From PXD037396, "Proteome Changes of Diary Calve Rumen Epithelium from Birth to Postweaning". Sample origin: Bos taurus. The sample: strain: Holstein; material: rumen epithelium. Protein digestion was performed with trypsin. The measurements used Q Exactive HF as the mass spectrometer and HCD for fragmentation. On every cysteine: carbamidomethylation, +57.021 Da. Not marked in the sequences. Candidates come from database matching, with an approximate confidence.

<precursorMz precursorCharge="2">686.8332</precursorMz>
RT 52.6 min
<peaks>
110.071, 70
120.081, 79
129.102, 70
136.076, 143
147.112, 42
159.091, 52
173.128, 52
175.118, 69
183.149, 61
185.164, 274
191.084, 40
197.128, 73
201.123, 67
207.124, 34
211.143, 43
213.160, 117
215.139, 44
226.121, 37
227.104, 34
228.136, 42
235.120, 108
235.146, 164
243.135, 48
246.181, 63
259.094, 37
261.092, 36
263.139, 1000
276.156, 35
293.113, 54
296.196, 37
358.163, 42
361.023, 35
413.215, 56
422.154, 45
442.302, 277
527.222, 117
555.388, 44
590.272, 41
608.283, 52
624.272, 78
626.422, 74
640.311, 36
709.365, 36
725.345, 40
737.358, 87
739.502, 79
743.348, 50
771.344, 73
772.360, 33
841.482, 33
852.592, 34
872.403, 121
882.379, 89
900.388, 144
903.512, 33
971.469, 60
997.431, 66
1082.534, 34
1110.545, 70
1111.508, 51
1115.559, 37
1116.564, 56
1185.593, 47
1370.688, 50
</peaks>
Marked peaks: y2 (263.139); b2 (261.092); b5 (608.283); b6 (771.344); b7 (900.388); b8 (997.431); b9 (1110.545); b5-H2O (590.272); b7-H2O (882.379); a6 (743.348); a9 (1082.534); internal-PHYE (527.222); internal-PHYEP (624.272); internal-PHYEPI (737.358); immonium H (110.071); immonium F (120.081); immonium Y (136.076)
Putative IDs:
* EMLPHYEPIPF	0.99
Mods: none
Chemical formula: C66H93N13O17S
Precursor mass error: -1.1 ppm
Explained intensity: 42%
Source protein: OCIA domain-containing protein 1 (Ociad1, Q5E948)
Species: Bos taurus
Measured neutral mass: 1371.652 Da
Order not fixed by the main ion series: E1-M2, L3-H5, P10-F11